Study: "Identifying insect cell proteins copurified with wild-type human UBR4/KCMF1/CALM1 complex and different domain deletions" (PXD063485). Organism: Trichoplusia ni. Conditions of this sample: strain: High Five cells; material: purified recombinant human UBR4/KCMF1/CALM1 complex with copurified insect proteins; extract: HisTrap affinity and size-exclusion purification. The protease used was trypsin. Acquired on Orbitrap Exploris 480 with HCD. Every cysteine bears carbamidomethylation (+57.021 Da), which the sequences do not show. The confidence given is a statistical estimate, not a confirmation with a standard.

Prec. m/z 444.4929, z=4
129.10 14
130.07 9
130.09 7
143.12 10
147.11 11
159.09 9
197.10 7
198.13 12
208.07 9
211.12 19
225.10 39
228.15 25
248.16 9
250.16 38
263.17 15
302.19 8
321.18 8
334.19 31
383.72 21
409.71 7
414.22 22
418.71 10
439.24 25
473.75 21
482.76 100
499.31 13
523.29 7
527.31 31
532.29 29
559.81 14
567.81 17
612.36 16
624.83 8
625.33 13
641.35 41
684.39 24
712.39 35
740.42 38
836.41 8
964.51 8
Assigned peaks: y1 (147.11), y2 (248.16), y6 (740.42), y7 2+ (439.24), y8 (964.51), y8 2+ (482.76), y9 2+ (532.29), y10 2+ (567.81), y11 2+ (624.83), b2 (228.15), b3 (414.22), b4 (527.31), b5 (641.35), b5 2+ (321.18), b6 (712.39), y1-H2O (129.10), y1-NH3 (130.09), y8-H2O 2+ (473.75), y9-H2O 2+ (523.29), b2-NH3 (211.12), a4 (499.31), a6 (684.39), internal SH-CO (197.10), internal SH (225.10), imm W (159.09)
Suggested sequence: ARWLNAVSHQARHTK
Reliability: 0.99
Molecular formula: C77H123N29O20
Theoretical neutral mass: 1773.9499 Da
Error: -4.2 ppm
Intensity explained: 72%
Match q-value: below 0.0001
Organism: Trichoplusia ni